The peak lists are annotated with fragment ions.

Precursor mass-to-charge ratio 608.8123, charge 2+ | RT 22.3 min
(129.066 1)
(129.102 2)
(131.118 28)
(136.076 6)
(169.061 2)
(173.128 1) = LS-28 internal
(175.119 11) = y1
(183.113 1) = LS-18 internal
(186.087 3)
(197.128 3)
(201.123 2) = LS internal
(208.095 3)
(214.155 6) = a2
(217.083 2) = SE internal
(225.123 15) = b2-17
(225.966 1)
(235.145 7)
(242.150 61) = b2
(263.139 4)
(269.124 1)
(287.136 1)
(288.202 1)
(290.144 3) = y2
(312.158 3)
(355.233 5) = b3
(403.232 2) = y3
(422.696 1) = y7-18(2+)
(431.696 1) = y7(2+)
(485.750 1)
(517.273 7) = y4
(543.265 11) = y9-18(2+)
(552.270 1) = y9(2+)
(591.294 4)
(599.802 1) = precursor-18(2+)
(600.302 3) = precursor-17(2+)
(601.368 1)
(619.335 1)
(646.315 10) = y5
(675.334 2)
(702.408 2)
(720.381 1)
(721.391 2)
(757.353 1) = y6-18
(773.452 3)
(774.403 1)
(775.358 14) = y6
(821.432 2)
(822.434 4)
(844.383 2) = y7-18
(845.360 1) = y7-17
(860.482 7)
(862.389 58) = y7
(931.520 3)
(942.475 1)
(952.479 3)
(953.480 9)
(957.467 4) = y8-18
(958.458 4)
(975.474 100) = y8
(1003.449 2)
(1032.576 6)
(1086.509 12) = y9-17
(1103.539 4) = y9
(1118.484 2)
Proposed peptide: LQLSEENLDR [very strong]
Modifications: none
Theoretical neutral mass: 1215.6095 Da
Precursor mass error: +0.4 ppm
Intensity explained: 73%
Order not fixed by the main ion series: none

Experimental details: Organism(s): Scophthalmus maximus. Liver homogenised in sucrose buffer, lipid droplets purified by ultracentrifugation and washing, proteins extracted; 4D label-free LC-MS/MS on Q Exactive HF. Sample details: material: liver lipid droplets; time: 48 hours post-injection; treatment: PBS injection (control). Cleaved with trypsin. Instrument: Q Exactive HF, HCD.